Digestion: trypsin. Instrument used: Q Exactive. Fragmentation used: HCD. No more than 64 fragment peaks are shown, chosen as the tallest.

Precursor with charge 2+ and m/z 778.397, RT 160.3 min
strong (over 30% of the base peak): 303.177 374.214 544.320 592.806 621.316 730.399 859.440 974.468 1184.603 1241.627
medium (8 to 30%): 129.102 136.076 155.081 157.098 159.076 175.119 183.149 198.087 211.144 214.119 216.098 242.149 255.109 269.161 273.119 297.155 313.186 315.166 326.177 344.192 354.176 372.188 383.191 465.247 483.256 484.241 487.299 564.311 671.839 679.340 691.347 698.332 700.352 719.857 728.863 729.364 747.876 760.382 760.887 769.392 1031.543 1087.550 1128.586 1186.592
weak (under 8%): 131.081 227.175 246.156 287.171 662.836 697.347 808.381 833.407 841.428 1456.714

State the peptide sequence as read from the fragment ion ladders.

The precursor at m/z 778.397 with charge 2+ has a neutral mass of 1554.779 Da.

y ions, from the C-terminus, starting at water plus a proton (19.018):
y1 175.119: +156.101 = R
y2 246.156: +71.037 = A
y3 303.177: +57.021 = G
y4 374.214: +71.037 = A
y5 487.299: +113.085 = L/I
y6 544.320: +57.021 = G
y7 730.399: +186.079 = W
y8 859.440: +129.041 = E
y9 974.468: +115.028 = D
y10 1087.550: +113.082 = L/I
y11 1184.603: +97.053 = P
y12 1241.627: +57.024 = G
y? 1456.714: +215.087 = maybe N + T, or Q + S; order not shown
Delta mass, final y ion to intact peptide (MH+): 99.07 = V

With a proton (1.007) as the starting point, the b ladder from the N-terminus reads:
b? 157.098: +156.091 = maybe R, or G + V; order not shown
b? 214.119: +57.021 = G
b? 315.166: +101.047 = T
b? 372.188: +57.022 = G
b? 697.347: +325.159 = an unresolved gap

b 157.098 plus y 1456.714 differs from the neutral mass plus two protons by 57.02 = G

Peptide matched to the spectrum: VGGTGPLDEWGIAGAR, computed mass 1554.779 Da. Telling L from I takes more than these masses.

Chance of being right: 99%
Marked peaks: 129.10 a2; 131.08 int GT-CO; 155.08 int GP; 157.10 b2; 159.08 int GT; 175.12 y1; 183.15 int PL-CO; 198.09 int GGT-H2O; 211.14 int PL; 214.12 b3; 216.10 int GGT; 242.15 int GIA; 246.16 y2; 273.12 int GGTG; 287.17 a4; 297.16 b4-H2O; 303.18 y3; 313.19 int IAGA; 315.17 b4; 344.19 a5; 354.18 b5-H2O; 372.19 b5; 374.21 y4; 383.19 int GPLD; 487.30 y5; 544.32 y6; 564.31 b7-H2O; 592.81 y11^2+; 621.32 y12^2+; 662.84 y13-H2O^2+; 671.84 y13^2+; 679.34 b8-H2O; 691.35 y14-H2O^2+; 697.35 b8; 700.35 y14^2+; 719.86 y15-H2O^2+; 728.86 y15^2+; 729.36 y15^2+ 13C; 730.40 y7; 769.39 precursor-H2O^2+; 808.38 b9-H2O; 841.43 y8-H2O; 859.44 y8; 974.47 y9; 1087.55 y10; 1184.60 y11; 1241.63 y12; 1456.71 y15